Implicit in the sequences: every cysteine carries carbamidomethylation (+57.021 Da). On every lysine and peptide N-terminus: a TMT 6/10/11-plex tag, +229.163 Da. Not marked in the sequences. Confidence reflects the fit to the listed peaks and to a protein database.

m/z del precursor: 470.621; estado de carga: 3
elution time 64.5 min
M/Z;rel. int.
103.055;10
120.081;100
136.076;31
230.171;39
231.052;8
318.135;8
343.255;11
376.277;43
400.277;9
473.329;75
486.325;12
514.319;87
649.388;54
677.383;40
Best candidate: IGNYFIPK (prob. 99%)
PTMs: only the fixed ones
Elemental formula: C63[13C]8H110N12[15N]2O15
Calculated mass: 1408.8484 Da
Matched intensity: 95%
Cleavages seen: 6 of 7
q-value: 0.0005
Protein: Cytochrome P450 (cyp2ad2, Q98T96)
Residues: 380-387
Fragment annotation: 120.08 imm F, 514.32 b3, 473.33 y2, 649.39 a4, 376.28 y1, 677.38 b4, 230.17 cleaved tag, 136.08 imm Y, 486.33 a3, 343.26 b1, 400.28 b2

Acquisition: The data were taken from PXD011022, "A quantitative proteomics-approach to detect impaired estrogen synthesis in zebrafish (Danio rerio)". Species: Danio rerio. Zebrafish were exposed for 21 days to the aromatase inhibitor fadrozole at 0, 0.1, 1 and 10 µg/L in a fish short-term reproduction assay to link aromatase inhibition with reproductive effects. Liver and gonad proteomes of each sex were quantified by TMT-6plex, with the dose groups and replicates pooled into one multiplexed run per tissue. Experimental condition: material: liver; time: 21 days exposure. Protease for the digest: trypsin. What were the spectra measured on? Q Exactive.